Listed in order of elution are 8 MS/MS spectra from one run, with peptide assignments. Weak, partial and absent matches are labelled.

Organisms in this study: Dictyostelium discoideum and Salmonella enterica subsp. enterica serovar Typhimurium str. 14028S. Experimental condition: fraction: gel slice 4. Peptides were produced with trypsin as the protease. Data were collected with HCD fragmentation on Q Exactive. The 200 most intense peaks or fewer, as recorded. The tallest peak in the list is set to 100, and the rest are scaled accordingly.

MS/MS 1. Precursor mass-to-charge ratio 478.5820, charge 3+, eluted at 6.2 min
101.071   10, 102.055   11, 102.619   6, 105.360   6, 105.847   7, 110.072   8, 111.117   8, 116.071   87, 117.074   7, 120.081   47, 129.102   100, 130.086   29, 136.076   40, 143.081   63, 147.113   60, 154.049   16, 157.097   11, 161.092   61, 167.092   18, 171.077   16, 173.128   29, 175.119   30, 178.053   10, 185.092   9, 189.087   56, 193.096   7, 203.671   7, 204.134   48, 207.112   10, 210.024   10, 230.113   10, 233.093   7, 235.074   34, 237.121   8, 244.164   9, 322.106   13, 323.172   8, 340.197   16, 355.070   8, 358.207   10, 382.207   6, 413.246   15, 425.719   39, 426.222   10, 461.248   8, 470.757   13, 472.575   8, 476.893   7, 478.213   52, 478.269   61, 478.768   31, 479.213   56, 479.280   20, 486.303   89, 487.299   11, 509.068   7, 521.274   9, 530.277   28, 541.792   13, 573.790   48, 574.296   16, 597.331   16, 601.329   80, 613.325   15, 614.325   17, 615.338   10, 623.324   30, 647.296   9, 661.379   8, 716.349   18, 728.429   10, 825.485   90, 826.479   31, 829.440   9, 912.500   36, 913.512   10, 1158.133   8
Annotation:
y1-H2O+ 129.10
y7+ 825.49
y4+ 486.30
a2+ 161.09
y1+ 147.11
b2+ 189.09
y10++ 573.79
y8+ 912.50
y11++ 623.32
y1-NH3+ 130.09
y9++ 530.28
y11-H2O++ 614.33
y5-H2O+ 597.33
y10++ isotope 574.30
b2-H2O+ 171.08
internal PNK 340.20
y7++ 413.25
y10-CH4SO++ 541.79
internal SM(ox)S 322.11
immonium E 102.06
y6+ 728.43
y5+ 615.34
y9-H2O++ 521.27
prec-H2O+++ 472.58
Call: STVSM(ox)SPLEPNKK
Match probability: 0.99
Modifications: oxidation on M5
Calculated monoisotopic mass: 1432.7232 Da
Measured neutral mass: 1432.724 Da

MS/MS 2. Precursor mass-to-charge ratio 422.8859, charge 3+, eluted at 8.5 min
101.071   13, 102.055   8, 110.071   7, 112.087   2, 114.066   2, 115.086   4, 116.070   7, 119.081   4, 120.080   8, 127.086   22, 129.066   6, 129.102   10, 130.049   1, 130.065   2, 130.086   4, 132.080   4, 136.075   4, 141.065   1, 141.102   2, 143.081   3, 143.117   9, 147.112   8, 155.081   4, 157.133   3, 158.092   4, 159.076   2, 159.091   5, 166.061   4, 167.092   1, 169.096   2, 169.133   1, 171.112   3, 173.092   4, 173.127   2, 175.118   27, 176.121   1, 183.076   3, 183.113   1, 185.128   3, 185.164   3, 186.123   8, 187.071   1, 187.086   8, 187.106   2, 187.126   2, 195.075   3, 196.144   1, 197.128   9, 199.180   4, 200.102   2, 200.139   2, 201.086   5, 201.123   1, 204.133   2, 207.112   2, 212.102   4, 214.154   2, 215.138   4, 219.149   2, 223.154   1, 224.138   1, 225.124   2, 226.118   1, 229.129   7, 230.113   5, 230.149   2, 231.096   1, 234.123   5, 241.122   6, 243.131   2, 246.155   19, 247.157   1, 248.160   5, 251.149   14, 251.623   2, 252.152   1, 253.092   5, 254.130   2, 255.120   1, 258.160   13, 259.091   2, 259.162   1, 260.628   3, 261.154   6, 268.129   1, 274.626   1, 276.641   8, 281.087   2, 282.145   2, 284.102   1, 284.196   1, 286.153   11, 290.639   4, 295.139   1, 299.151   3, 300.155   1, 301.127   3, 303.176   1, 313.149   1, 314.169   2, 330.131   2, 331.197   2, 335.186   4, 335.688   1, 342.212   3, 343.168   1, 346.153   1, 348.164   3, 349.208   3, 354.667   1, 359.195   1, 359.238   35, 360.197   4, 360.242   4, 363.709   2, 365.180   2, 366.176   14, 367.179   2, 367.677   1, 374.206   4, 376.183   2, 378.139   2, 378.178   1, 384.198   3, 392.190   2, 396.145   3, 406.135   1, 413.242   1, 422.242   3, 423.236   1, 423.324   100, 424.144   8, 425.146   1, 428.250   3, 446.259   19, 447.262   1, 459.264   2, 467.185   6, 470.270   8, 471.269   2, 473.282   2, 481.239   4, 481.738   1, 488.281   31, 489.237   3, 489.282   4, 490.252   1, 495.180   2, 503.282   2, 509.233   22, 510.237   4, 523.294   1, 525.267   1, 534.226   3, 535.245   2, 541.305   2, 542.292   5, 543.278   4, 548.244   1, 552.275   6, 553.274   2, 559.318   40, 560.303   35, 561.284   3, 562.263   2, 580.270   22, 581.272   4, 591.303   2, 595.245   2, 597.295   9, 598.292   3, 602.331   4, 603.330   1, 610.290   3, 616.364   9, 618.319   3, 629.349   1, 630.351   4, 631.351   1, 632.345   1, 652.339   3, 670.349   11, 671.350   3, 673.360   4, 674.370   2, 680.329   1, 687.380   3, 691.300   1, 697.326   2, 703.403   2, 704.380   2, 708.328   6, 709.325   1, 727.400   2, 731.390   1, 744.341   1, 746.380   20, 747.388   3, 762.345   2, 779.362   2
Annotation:
y5+ 559.32
y3+ 359.24
y4+ 488.28
y1+ 175.12
b5+ 580.27
b4+ 509.23
y2+ 246.16
b3+ 366.18
b2+ 251.15
immonium Q 101.07
y6-NH3+ 670.35
immonium E 102.06
y4-H2O+ 470.27
y2-NH3+ 229.13
immonium H 110.07
internal HDE(me)A 467.19
b6+ 708.33
a5+ 552.28
y5-NH3+ 542.29
b5++ 290.64
b5+ isotope 581.27
a4+ 481.24
y3+ isotope 360.24
y1-NH3+ 158.09
y6-H2O++ 335.19
b4+ isotope 510.24
y4+ isotope 489.28
y6-NH3+ isotope 671.35
y6+ 687.38
y3-NH3+ 342.21
b3-H2O+ 348.16
y5-H2O+ 541.31
b7+ 779.36
y4-H2O+ isotope 471.27
b3+ isotope 367.18
b7-NH3+ 762.35
a5+ isotope 553.27
immonium R-NH3 112.09
internal AEL 314.17
internal DE(me)A 330.13
b5-H2O+ 562.26
y1+ isotope 176.12
a6+ 680.33
b6-NH3++ 346.15
b6++ 354.67
y2+ isotope 247.16
b4++ 255.12
a2+ 223.15
y6-H2O++ isotope 335.69
b2+ isotope 252.15
b6-NH3+ 691.30
Call: IHDE(me)AQAELAR
Match probability: 0.90
Modifications: methylation on E4
Calculated monoisotopic mass: 1265.6364 Da
Measured neutral mass: 1265.636 Da

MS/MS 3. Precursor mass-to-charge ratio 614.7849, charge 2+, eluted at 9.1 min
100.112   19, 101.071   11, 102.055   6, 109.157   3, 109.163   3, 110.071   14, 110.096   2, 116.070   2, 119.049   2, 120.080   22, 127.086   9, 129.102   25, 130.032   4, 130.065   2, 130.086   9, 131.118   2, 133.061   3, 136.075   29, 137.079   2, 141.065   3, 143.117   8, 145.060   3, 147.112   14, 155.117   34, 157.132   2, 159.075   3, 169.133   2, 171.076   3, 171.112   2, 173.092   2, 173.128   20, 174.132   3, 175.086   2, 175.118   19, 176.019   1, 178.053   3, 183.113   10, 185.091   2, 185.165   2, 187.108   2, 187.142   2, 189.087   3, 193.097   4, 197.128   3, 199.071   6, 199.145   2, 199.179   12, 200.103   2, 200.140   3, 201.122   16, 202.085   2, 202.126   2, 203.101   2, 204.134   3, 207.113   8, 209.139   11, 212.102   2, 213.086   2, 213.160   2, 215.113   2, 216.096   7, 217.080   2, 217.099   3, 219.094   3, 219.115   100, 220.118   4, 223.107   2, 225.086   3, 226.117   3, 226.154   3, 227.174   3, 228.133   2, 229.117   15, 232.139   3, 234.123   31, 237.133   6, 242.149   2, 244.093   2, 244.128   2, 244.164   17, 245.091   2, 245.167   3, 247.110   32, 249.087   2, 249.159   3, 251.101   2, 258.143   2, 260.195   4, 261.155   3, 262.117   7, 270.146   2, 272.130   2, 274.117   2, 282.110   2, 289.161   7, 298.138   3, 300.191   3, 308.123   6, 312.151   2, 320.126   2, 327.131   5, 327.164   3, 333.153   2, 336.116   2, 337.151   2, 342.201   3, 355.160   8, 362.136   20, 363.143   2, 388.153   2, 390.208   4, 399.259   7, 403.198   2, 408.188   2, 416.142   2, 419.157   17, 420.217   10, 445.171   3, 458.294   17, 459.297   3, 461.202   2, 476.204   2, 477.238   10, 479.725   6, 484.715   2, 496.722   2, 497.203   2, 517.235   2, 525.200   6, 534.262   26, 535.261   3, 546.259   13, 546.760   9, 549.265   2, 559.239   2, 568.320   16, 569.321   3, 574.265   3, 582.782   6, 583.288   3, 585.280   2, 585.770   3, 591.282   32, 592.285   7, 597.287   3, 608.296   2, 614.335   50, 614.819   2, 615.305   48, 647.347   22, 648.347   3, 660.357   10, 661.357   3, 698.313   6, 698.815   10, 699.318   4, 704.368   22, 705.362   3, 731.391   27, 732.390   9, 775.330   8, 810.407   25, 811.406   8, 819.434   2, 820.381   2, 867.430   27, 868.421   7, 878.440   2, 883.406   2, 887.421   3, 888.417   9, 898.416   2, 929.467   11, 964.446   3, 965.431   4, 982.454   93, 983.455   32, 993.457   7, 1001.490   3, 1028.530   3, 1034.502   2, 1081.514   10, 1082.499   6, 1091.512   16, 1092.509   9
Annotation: -
Call: no confident match
Measured neutral mass: 1227.555 Da

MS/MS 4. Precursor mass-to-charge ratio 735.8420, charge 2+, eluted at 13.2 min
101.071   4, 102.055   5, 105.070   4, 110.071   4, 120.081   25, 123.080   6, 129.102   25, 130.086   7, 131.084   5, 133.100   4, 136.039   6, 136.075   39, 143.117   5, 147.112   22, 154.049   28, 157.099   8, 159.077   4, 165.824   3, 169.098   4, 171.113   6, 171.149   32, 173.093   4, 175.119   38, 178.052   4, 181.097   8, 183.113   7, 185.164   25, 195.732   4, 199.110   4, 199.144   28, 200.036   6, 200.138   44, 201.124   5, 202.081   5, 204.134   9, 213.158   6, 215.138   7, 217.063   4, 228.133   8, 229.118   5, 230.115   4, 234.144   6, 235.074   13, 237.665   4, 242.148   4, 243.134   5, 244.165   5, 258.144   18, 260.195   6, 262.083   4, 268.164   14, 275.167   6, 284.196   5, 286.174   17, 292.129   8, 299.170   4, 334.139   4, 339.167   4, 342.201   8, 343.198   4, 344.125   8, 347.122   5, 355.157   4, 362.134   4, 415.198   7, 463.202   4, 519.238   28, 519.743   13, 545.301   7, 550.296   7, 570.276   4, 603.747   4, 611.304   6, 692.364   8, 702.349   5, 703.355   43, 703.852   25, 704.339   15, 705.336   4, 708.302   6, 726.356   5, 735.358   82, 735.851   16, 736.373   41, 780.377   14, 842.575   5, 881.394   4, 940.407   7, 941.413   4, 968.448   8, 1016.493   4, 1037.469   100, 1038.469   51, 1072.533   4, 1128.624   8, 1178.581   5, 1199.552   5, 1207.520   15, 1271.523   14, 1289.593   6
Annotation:
y8+ 1037.47
y8+ isotope 1038.47
y1+ 175.12
a2+ 171.15
b2+ 199.14
y8++ 519.24
immonium F 120.08
b3+ 286.17
y6+ 780.38
b3-H2O+ 268.16
y10+ 1271.52
y8++ isotope 519.74
y7+ 940.41
y4+ 550.30
b4-H2O+ 415.20
immonium E 102.06
y7+ isotope 941.41
internal VSM(ox) 334.14
Call: VVSM(ox)PC(cam)TELFDR isolated at M+1
Match probability: 0.99
Modifications: oxidation on M4 and carbamidomethylation on C6
Calculated monoisotopic mass: 1468.6690 Da
Measured neutral mass: 1469.669 Da (M+1 peak)

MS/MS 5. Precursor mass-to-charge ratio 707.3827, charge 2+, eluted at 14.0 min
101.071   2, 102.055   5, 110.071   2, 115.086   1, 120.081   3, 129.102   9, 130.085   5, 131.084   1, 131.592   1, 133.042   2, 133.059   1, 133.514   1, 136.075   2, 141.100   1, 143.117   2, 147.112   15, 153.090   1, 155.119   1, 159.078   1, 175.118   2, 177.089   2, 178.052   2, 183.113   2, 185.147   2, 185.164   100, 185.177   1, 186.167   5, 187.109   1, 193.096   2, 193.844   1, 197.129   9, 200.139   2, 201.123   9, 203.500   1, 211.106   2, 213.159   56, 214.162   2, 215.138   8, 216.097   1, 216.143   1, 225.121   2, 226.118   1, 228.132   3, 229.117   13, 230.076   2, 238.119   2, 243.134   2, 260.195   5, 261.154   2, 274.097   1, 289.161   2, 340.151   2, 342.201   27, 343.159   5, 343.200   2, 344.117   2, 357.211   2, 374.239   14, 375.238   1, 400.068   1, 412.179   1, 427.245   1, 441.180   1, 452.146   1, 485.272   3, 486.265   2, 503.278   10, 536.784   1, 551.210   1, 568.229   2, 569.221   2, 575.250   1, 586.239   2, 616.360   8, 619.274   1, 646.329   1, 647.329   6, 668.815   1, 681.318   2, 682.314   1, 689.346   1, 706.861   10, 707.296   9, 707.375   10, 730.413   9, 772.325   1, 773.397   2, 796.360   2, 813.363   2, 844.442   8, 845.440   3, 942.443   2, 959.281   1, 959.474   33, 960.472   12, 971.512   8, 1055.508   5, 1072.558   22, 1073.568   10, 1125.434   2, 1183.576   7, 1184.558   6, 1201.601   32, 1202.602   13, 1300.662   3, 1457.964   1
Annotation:
a2+ 185.16
b2+ 213.16
y8+ 959.47
y10+ 1201.60
b3+ 342.20
y9+ 1072.56
y1+ 147.11
y3+ 374.24
internal VE 229.12
y10+ isotope 1202.60
y8+ isotope 960.47
y4+ 503.28
y9+ isotope 1073.57
prec++ 707.38
internal VE-CO 201.12
y1-H2O+ 129.10
y6+ 730.41
internal EI-CO 215.14
y7+ 844.44
y5+ 616.36
y10-H2O+ 1183.58
y10-NH3+ 1184.56
y2+ 260.20
internal IN(deam)N 343.16
a2+ isotope 186.17
y1-NH3+ 130.09
immonium E 102.06
y11+ 1300.66
y7+ isotope 845.44
internal NL 228.13
y4-H2O+ 485.27
b2+ isotope 214.16
internal N(deam)N 230.08
internal EI-H2O 225.12
y8-NH3+ 942.44
y3-NH3+ 357.21
internal EI 243.13
internal VE-H2O 211.11
internal NL-CO 200.14
internal N(deam)NN 344.12
internal EI-CO isotope 216.14
y9++ 536.78
Call: IVEIN(deam)NNLENLK
Match probability: 0.90
Lower-ranked matches: IVEINN(deam)NLENLK (0.05)
These differ only in where the modification sits.
Modifications: deamidation on N5
Calculated monoisotopic mass: 1412.7511 Da
Measured neutral mass: 1412.751 Da

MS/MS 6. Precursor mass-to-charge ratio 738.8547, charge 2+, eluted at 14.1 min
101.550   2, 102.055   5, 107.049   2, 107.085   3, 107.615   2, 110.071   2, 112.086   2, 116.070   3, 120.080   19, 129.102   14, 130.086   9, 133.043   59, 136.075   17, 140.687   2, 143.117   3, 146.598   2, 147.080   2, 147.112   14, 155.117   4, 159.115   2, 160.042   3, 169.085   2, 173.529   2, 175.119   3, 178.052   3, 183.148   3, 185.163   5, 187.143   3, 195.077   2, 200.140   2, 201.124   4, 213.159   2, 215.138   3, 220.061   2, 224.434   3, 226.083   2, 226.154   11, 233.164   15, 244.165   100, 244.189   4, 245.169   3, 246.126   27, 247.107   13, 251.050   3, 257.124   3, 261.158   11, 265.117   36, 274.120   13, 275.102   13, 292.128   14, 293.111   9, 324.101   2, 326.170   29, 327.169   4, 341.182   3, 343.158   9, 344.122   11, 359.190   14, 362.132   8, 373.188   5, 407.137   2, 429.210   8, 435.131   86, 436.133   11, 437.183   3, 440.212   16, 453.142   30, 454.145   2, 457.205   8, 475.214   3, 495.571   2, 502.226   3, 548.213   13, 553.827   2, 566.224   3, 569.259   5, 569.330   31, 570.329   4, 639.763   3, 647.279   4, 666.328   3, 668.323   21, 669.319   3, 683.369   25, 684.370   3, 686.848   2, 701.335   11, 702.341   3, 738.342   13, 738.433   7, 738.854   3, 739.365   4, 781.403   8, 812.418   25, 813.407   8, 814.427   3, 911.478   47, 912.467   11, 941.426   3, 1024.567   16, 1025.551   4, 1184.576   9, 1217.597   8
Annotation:
y2+ 244.17
b3-H2O+ 435.13
immonium C(cam) 133.04
y8+ 911.48
a2+ 265.12
y5+ 569.33
b3+ 453.14
internal PID 326.17
internal C(cam)I-CO 246.13
y7+ 812.42
y6+ 683.37
immonium Y 136.08
y9+ 1024.57
internal VENP 440.21
y1+ 147.11
y1-H2O+ 129.10
y3+ 359.19
internal C(cam)I 274.12
b4-H2O+ 548.21
b2-H2O+ 275.10
y2-H2O+ 226.15
b3-H2O+ isotope 436.13
internal VEN 343.16
b2+ 293.11
y1-NH3+ 130.09
a1+ 102.06
internal IV-CO 185.16
internal C(cam)IV 373.19
y5+ isotope 570.33
b5-H2O+ 647.28
prec++ 738.85
y6+ isotope 684.37
b4+ 566.22
y2+ isotope 245.17
internal YC(cam)I 437.18
y3-H2O+ 341.18
internal IV 213.16
b3+ isotope 454.15
internal YC(cam) 324.10
Call: Q(deam)YC(cam)IVENPIDPK
Match probability: 0.99
Modifications: deamidation on Q1 and carbamidomethylation on C3
Calculated monoisotopic mass: 1475.6966 Da
Measured neutral mass: 1475.695 Da

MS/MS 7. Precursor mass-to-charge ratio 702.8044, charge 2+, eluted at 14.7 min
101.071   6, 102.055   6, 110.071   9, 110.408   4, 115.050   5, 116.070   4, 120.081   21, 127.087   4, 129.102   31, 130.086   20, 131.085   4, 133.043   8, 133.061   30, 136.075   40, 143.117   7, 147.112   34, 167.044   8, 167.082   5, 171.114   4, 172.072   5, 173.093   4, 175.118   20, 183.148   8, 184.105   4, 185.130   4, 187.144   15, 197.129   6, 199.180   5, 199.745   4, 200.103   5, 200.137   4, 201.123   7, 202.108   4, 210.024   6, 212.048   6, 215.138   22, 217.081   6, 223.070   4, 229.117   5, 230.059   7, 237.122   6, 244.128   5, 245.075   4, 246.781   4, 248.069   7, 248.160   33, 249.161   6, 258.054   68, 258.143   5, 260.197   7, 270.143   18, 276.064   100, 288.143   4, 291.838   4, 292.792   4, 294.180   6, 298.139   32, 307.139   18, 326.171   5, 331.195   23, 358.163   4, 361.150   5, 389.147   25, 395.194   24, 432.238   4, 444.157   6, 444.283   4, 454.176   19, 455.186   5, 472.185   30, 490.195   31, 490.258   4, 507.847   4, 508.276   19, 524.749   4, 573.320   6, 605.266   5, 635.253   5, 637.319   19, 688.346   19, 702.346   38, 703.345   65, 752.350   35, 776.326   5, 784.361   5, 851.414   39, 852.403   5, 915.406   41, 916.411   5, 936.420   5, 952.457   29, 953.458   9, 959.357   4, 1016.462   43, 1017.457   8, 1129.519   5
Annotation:
b2+ 276.06
b2-H2O+ 258.05
y8+ 1016.46
y7+ 915.41
immonium Y 136.08
y7-CH4SO+ 851.41
y6+ 752.35
y1+ 147.11
y2+ 248.16
b4+ 490.20
y1-H2O+ 129.10
b4-H2O+ 472.19
y8-CH4SO+ 952.46
b3+ 389.15
y3+ 395.19
y3-CH4SO+ 331.20
internal LT 215.14
y1-NH3+ 130.09
y6-CH4SO+ 688.35
y5+ 637.32
y4+ 508.28
internal LT-CO 187.14
y8-CH4SO+ isotope 953.46
immonium C(cam) 133.04
y8+ isotope 1017.46
a2+ 248.07
y5-CH4SO+ 573.32
y2+ isotope 249.16
internal DE-CO 217.08
internal LT-H2O 197.13
immonium E 102.06
b5-H2O+ 635.25
a3+ 361.15
y7+ isotope 916.41
y4-CH4SO+ 444.28
internal DE 245.08
Call: (fo)-SC(cam)LTYDELM(ox)TK
Match probability: 0.90
Modifications: formylation on the N-terminus, carbamidomethylation on C2 and oxidation on M9
Calculated monoisotopic mass: 1403.5949 Da
Measured neutral mass: 1403.594 Da

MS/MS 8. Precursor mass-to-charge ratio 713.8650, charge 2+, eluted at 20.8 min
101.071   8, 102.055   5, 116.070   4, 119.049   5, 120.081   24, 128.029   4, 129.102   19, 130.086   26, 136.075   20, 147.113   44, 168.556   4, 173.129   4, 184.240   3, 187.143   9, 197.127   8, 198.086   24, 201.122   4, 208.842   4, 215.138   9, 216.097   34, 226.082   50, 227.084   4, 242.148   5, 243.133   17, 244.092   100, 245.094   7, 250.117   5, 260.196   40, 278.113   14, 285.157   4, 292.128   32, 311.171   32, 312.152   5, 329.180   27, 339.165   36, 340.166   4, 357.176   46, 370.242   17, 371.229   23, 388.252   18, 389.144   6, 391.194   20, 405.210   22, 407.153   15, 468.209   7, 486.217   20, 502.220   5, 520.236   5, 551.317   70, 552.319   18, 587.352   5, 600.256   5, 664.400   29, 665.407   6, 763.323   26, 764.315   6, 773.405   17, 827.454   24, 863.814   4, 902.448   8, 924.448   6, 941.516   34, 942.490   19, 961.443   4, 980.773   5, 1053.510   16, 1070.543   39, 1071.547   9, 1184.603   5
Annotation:
b2+ 244.09
y4+ 551.32
b2-H2O+ 226.08
b3+ 357.18
y1+ 147.11
y2+ 260.20
y8+ 1070.54
b3-H2O+ 339.17
a2+ 216.10
y7+ 941.52
internal YQ 292.13
y5+ 664.40
a3+ 329.18
b6+ 763.32
y1-NH3+ 130.09
y6+ 827.45
y3-NH3+ 371.23
internal IYQ 405.21
b4+ 486.22
immonium Y 136.08
internal NYI 391.19
y1-H2O+ 129.10
y3+ 388.25
y4+ isotope 552.32
y3-H2O+ 370.24
internal LE 243.13
y8-NH3+ 1053.51
internal ENY 407.15
internal NY 278.11
internal TL 215.14
y8+ isotope 1071.55
internal TL-CO 187.14
immonium Q 101.07
internal TL-H2O 197.13
b2+ isotope 245.09
b4-H2O+ 468.21
internal ENY-H2O 389.14
y5+ isotope 665.41
b5+ 600.26
internal LENY 520.24
internal QI 242.15
internal NY-CO 250.12
immonium E 102.06
b2-H2O+ isotope 227.08
b3-H2O+ isotope 340.17
Call: (fo)-NTLENYIYQIK
Match probability: 0.90
Modifications: formylation on the N-terminus
Calculated monoisotopic mass: 1425.7140 Da
Measured neutral mass: 1425.715 Da